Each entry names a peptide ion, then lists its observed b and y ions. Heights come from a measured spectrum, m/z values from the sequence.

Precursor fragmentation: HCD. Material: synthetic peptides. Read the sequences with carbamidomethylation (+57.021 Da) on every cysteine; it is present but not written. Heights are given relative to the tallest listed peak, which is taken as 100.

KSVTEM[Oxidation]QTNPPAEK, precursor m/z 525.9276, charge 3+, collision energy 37
1) 147.113	6% "y1"
2) 216.134	2% "b2"
3) 271.153	11% "y5^2+"
4) 276.155	5% "y2"
5) 315.203	7% "b3"
6) 346.668	3% "b6^2+"
7) 347.193	5% "y3"
8) 378.698	2% "y7^2+"
9) 416.250	4% "b4"
10) 444.245	31% "y4"
11) 461.221	2% "b8^2+"
12) 541.298	100% "y5"
13) 545.293	16% "b5"
14) 655.341	16% "y6"
15) 692.328	8% "b6"
16) 756.389	10% "y7"
17) 820.387	5% "b7"
18) 921.435	1% "b8"
19) 1035.478	1% "b9"

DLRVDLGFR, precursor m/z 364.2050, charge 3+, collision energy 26
1) 161.597	3% "y2^2+"
2) 175.119	18% "y1"
3) 190.108	3% "y3^2+"
4) 193.113	2% "b3^2+"
5) 229.118	5% "b2"
6) 246.650	2% "y4^2+"
7) 300.161	4% "b5^2+"
8) 322.187	20% "y2"
9) 379.209	100% "y3"
10) 385.219	13% "b3"
11) 431.748	50% "y7^2+"
12) 484.288	23% "b4"
13) 488.290	11% "y8^2+"
14) 492.293	29% "y4"
15) 599.315	74% "b5"
16) 607.320	7% "y5"
17) 706.388	2% "y6"
18) 712.399	2% "b6"

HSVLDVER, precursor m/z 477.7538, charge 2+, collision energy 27
1) 175.119	15% "y1"
2) 225.098	50% "b2"
3) 304.162	1% "y2"
4) 324.167	9% "b3"
5) 403.230	30% "y3"
6) 437.251	3% "b4"
7) 518.257	11% "y4"
8) 552.278	13% "b5"
9) 631.341	28% "y5"
10) 651.346	3% "b6"
11) 730.409	61% "y6"
12) 780.389	4% "b7"
13) 817.441	100% "y7"

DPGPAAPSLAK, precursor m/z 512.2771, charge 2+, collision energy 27
1) 147.113	11% "y1"
2) 213.087	46% "b2"
3) 218.150	10% "y2"
4) 270.108	35% "b3"
5) 331.234	2% "y3"
6) 367.161	4% "b4"
7) 377.727	100% "y8^2+"
8) 406.237	49% "y9^2+"
9) 418.266	2% "y4"
10) 438.198	7% "b5"
11) 454.764	66% "y10^2+"
12) 509.235	14% "b6"
13) 515.319	64% "y5"
14) 586.356	35% "y6"
15) 657.393	42% "y7"
16) 693.320	1% "b8"
17) 754.446	73% "y8"
18) 806.404	4% "b9"
19) 811.467	75% "y9"
20) 877.441	4% "b10"